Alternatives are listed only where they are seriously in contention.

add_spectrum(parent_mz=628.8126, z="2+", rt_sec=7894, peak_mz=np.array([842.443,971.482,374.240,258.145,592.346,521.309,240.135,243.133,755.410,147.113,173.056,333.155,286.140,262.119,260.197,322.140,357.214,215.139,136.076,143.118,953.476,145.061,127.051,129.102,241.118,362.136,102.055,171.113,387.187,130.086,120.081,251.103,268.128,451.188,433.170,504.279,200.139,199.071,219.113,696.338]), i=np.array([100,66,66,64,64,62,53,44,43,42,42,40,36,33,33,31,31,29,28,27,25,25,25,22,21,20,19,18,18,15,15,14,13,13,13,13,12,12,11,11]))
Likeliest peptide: N(deam)GLESYAFNLK
Estimated confidence: almost certain
Also possible: none in contention
Theoretical neutral mass: 1255.6085 Da
Precursor mass error: +1.7 ppm
Share of listed intensity explained: 86%
Backbone bonds with an ion: 9 of 10
Protein match: Heat shock protein hsp-1 (hsp-1, P09446)
Observed mass: 1255.611 Da
Order not shown by the fragments: N1-G2
Annotated peaks: 147.11 (y1), 260.20 (y2), 374.24 (y3), 521.31 (y4), 592.35 (y5), 755.41 (y6), 842.44 (y7), 971.48 (y8), 173.06 (b2), 286.14 (b3), 129.10 (y1-H2O), 130.09 (y1-NH3), 357.21 (y3-NH3), 504.28 (y4-NH3), 953.48 (y8-H2O), 268.13 (b3-H2O), 145.06 (a2), 258.15 (a3), 143.12 (internal GL-CO), 171.11 (internal GL), 215.14 (internal LE-CO), 219.11 (internal AF), 243.13 (internal LE), 251.10 (internal SY), 262.12 (internal FN), 322.14 (internal SYA), 333.16 (internal AFN), 387.19 (internal GLES), 102.06 (immonium E), 120.08 (immonium F), 136.08 (immonium Y)

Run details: The study covers Caenorhabditis elegans and Homo sapiens. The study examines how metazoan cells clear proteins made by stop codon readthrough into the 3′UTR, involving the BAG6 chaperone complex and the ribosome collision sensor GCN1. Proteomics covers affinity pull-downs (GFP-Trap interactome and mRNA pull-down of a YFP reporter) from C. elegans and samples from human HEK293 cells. Proteolysis was carried out with trypsin. Run on Q Exactive HF, fragmented with HCD.